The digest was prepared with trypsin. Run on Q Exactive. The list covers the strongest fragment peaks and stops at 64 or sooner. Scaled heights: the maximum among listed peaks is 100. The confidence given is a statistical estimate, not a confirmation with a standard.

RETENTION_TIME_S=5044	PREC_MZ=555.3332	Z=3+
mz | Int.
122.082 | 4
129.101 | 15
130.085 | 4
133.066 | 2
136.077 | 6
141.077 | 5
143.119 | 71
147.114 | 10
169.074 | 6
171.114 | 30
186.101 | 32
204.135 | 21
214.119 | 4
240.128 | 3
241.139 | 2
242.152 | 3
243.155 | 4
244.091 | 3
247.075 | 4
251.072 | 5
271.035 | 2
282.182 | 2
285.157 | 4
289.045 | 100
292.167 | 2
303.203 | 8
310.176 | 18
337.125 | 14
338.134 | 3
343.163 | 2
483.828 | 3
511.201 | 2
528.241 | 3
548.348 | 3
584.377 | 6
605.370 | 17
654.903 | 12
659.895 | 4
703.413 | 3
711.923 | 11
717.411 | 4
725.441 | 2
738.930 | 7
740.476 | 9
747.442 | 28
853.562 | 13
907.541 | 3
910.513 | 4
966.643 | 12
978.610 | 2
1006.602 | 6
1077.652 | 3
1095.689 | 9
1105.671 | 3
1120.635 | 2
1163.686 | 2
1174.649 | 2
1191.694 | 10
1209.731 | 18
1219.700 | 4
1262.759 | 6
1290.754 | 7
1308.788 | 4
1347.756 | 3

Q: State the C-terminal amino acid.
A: The residue is lysine (K).

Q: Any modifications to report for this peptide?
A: None.

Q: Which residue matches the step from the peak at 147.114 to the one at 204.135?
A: Difference 57.021, in line with glycine (G) (residue mass 57.021).

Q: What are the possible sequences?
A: {"AVANVNEIIRPALVGK": "very strong"}

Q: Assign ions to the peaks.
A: {"y(1)-H2O": 129.101, "y(1)-NH3": 130.085, "a(2)": 143.119, "y(1)": 147.114, "b(2)": 171.114, "y(2)": 204.135, "int NV": 214.119, "b(3)": 242.152, "int NE": 244.091, "int PAL": 282.182, "int VAN": 285.157, "y(3)": 303.203, "int VNE": 343.163, "y(9)^2+": 483.828, "y(10)^2+": 548.348, "y(6)": 584.377, "y(11)^2+": 605.370, "y(12)^2+": 654.903, "y(13)-NH3^2+": 703.413, "y(13)^2+": 711.923, "y(14)-NH3^2+": 738.930, "y(7)": 740.476, "y(14)^2+": 747.442, "y(8)": 853.562, "y(9)": 966.643, "y(10)": 1095.689, "y(11)": 1209.731, "y(12)": 1308.788}

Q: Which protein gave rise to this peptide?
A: phosphopyruvate hydratase (GSPATT00019191001, Q3SEA7), residues 72 to 87.

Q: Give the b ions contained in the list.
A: b2 and b3.

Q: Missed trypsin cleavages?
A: Zero.

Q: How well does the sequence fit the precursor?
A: theoretical_mz=555.3333; error=-0.2 ppm.